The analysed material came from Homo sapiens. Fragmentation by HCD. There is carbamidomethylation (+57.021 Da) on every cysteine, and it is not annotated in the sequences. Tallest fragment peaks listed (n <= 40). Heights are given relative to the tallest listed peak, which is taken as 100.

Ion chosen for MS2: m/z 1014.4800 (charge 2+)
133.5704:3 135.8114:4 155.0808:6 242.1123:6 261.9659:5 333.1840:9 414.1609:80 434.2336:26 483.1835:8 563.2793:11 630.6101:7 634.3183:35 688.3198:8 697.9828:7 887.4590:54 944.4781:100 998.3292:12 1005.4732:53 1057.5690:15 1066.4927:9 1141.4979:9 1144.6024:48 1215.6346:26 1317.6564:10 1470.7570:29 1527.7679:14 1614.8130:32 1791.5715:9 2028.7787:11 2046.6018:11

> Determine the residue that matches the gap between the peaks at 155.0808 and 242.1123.
Delta = 87.0315; match: serine (S) (residue mass 87.0320).

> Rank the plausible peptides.
PGSGDSGPGTASLGPGVAETGTR
ID confidence: very high

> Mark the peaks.
333.1840: y3; 434.2336: y4; 563.2793: y5; 634.3183: y6; 887.4590: y9; 944.4781: y10; 1057.5690: y11; 1144.6024: y12; 1215.6346: y13; 1470.7570: y16; 1527.7679: y17; 1614.8130: y18; 155.0808: b2; 242.1123: b3; 414.1609: b5; 1141.4979: b14; 483.1835: b6-H2O; 1066.4927: b13-H2O; 1005.4732: p-H2O++

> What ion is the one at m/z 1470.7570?
m/z 1470.7570 = y16; the last 16 residues (PGTASLGPGVAETGTR), charge 1+.

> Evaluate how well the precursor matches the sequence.
Since the calculated m/z is 1014.4851, the error works out to -5.0 ppm.

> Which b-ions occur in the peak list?
b2, b3, b5 and b14.

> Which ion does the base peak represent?
The peak at m/z 944.4781 is assigned to y10, which represents the last 10 residues (GPGVAETGTR), charge 1+.